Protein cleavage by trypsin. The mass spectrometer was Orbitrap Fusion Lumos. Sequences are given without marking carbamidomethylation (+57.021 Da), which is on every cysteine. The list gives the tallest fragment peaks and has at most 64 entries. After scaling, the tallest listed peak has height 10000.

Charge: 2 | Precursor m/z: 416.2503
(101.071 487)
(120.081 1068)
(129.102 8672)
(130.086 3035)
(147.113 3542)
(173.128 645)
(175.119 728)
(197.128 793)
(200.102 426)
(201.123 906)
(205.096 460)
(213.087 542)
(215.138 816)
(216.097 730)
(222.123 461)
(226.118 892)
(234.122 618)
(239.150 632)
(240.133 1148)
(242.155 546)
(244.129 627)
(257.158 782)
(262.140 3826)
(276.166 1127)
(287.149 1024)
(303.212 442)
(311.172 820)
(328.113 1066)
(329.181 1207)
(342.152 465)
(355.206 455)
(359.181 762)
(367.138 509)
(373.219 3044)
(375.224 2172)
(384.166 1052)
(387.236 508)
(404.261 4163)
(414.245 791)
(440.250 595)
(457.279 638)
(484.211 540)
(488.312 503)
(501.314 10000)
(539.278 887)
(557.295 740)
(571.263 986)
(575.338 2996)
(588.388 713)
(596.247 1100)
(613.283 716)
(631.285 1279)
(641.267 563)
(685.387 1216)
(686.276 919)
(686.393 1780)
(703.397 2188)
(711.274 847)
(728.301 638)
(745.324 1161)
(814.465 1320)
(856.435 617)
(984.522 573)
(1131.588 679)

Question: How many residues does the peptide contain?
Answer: 7 residues long.

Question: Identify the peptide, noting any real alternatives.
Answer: KQSLLDK (prob. 99%)

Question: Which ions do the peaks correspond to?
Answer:
147.11 → y1
262.14 → y2
375.22 → y3
488.31 → y4
575.34 → y5
703.40 → y6
257.16 → b2
457.28 → b4
685.39 → b6
129.10 → y1-H2O
130.09 → y1-NH3
244.13 → y2-H2O
239.15 → b2-H2O
240.13 → b2-NH3
440.25 → b4-NH3
311.17 → int(QSL-H2O)
329.18 → int(QSL)
101.07 → imm(Q)

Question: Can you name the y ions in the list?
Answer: y1, y2, y3, y4, y5 and y6.

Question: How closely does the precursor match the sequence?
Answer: The theoretical value, m/z 416.2504, yields a relative error of -0.1 ppm.

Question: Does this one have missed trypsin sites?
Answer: 1 skipped, after K1.

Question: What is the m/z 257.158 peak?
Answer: The m/z 257.158 peak is b2, meaning the first 2 residues (KQ), charge 1+.